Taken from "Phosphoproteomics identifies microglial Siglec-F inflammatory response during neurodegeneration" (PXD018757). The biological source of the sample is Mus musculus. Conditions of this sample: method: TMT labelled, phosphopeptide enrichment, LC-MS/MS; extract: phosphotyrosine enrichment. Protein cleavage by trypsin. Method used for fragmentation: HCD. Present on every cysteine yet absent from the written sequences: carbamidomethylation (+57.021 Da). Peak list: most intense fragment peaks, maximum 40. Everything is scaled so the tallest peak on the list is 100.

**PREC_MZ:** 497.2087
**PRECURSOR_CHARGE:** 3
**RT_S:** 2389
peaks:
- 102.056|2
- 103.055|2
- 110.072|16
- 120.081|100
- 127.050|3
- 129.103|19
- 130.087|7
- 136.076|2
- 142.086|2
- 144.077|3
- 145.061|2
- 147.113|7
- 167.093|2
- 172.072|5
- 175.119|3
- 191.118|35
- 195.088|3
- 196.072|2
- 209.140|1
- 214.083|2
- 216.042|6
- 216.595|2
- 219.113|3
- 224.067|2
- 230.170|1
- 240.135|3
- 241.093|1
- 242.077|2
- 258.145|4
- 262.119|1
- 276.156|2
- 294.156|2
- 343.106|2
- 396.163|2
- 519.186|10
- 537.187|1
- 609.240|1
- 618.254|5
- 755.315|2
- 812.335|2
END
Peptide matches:
1. AFNGSSNGHVY(ph)EK	very high, 99%
Formula: C61H89N18O24P
Theoretical neutral mass: 1488.6035 Da
Precursor mass error: +0.5 ppm
Intensity explained: 91%
Bond coverage: 7 of 12
Measured neutral mass: 1488.604 Da
Order taken from the database: A1-F2, N3-N7
Explained peaks:
m/z 102.056: E immonium
m/z 110.072: H immonium
m/z 120.081: F immonium
m/z 127.050: int. GS-H2O
m/z 129.103: y1-H2O
m/z 130.087: y1-NH3
m/z 136.076: Y immonium
m/z 144.077: int. NG-CO
m/z 145.061: int. GS
m/z 147.113: y1
m/z 167.093: int. GH-CO
m/z 172.072: int. NG
m/z 191.118: a2
m/z 195.088: int. GH
m/z 216.042: Y(ph) immonium
m/z 219.113: b2
m/z 258.145: y2-H2O
m/z 262.119: int. FN
m/z 276.156: y2
m/z 294.156: int. GHV
m/z 343.106: int. VY(ph)
m/z 396.163: int. SNGH
m/z 519.186: y3
m/z 537.187: int. GHVY(ph)
m/z 618.254: y4
m/z 755.315: y5
m/z 812.335: y6